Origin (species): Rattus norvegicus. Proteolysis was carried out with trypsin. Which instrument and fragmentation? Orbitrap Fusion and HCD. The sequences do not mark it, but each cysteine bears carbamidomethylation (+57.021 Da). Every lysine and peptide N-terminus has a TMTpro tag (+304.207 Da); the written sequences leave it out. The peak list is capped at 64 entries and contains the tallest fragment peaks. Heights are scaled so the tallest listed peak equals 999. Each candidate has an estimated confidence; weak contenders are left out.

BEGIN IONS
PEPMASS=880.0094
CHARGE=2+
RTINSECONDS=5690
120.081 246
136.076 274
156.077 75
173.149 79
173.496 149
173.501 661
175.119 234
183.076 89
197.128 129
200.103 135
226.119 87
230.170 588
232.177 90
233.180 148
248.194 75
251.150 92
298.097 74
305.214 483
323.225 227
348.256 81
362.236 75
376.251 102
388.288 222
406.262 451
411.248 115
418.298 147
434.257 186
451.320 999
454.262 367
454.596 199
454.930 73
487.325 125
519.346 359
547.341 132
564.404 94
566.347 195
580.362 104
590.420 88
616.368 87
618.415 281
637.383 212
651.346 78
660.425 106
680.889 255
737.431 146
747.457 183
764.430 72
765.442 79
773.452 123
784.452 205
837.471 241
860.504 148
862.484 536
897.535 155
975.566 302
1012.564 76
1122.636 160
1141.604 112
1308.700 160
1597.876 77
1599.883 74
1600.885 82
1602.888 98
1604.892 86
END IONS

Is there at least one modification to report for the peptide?
Modifications to report: none.

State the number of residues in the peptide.
A total of 10 residues.

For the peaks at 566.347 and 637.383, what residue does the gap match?
Here the gap is 71.036, a match for alanine (A) with its residue mass of 71.037.

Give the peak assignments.
451.320 [y1+ +K] | 566.347 [y2+ +D] | 637.383 [y3+ +A] | 784.452 [y4+ +F] | 897.535 [y5+ +L] | 1012.564 [y6+ +D] | 1141.604 [y7+ +E] | 406.262 [b1+ +T] | 519.346 [b2+ +L] | 618.415 [b3+ +V] | 747.457 [b4+ +E] | 862.484 [b5+ +D] | 975.566 [b6+ +L] | 1122.636 [b7+ +F] | 1308.700 [b9+ +AD] | 590.420 [a3+] | 120.081 [F immonium] | 305.214 [whole tag]

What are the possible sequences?
TLVEDLFADK (0.99)